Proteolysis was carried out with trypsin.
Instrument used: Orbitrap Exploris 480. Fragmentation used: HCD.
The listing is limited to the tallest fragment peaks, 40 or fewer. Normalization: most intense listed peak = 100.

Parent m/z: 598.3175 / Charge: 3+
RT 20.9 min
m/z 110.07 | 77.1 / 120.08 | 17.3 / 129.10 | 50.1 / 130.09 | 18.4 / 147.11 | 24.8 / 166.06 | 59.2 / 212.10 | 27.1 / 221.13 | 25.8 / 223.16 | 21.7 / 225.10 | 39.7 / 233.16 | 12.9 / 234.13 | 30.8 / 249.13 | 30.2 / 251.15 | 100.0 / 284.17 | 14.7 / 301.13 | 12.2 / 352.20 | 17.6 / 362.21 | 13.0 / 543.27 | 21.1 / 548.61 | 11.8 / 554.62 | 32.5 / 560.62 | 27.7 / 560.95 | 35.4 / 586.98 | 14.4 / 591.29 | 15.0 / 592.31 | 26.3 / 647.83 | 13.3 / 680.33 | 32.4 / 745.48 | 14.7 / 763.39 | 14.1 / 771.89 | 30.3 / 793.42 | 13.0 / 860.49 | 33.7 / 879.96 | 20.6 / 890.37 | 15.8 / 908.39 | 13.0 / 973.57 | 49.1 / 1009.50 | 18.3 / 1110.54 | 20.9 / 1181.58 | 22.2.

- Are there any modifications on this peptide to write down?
  No, none to report.

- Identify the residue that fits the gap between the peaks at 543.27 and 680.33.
  That is a gap of 137.06, so it matches histidine (H) (residue mass 137.06).

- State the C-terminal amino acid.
  K (lysine).

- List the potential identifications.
  IHTFLATSELHMQHK
Estimated confidence: 99%

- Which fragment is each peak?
  - 110.07: imm H
- 120.08: imm F
- 129.10: y1-H2O
- 130.09: y1-NH3
- 147.11: y1
- 221.13: int(TF-CO)
- 223.16: a2
- 249.13: int(TF)
- 251.15: b2
- 284.17: y2
- 352.20: b3
- 362.21: int(TFL)
- 543.27: y4
- 560.62: y14^3
- 560.95: y14^3 M+1
- 591.29: y10^2
- 592.31: precursor-H2O^3
- 647.83: y11^2
- 680.33: y5
- 763.39: y13-NH3^2
- 771.89: y13^2
- 793.42: y6
- 1009.50: y8
- 1110.54: y9
- 1181.58: y10